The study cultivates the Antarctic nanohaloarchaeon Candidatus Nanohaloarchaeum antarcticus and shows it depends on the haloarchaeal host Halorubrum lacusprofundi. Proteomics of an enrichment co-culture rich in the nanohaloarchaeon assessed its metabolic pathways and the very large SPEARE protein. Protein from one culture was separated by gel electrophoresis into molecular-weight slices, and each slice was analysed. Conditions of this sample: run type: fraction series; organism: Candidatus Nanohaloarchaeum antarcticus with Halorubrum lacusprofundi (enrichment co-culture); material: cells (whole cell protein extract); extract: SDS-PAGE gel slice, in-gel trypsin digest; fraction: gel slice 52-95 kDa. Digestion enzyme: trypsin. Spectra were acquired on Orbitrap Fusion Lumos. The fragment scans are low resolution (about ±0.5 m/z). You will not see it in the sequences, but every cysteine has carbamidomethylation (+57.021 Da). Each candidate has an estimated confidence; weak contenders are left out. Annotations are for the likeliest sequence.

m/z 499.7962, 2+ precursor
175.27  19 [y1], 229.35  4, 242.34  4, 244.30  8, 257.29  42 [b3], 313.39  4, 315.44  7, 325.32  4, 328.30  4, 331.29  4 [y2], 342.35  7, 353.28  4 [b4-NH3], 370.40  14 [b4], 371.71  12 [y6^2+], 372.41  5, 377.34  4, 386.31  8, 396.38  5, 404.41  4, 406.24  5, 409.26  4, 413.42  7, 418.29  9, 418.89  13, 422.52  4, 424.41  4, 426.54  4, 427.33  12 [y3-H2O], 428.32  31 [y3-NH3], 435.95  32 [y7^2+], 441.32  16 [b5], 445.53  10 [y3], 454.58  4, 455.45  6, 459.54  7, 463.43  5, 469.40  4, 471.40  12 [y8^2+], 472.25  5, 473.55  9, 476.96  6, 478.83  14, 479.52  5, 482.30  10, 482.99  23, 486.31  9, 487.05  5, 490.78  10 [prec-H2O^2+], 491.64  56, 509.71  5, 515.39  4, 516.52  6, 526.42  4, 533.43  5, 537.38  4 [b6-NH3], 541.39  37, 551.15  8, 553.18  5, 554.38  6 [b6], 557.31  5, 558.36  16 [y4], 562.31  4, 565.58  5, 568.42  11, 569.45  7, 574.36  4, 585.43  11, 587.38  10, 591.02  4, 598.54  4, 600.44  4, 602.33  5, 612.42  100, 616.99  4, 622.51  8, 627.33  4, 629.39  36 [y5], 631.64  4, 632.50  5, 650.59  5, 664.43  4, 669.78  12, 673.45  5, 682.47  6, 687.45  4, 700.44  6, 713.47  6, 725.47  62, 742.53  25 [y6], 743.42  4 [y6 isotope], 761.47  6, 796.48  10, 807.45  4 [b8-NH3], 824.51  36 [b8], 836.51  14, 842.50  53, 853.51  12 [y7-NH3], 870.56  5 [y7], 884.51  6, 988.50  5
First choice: GAQIAINRR
Est. probability: 99%
Elemental formula: C41H75N17O12
Share of listed intensity explained: 32%
Cleavages seen: 8 of 8
Observed mass: 997.578 Da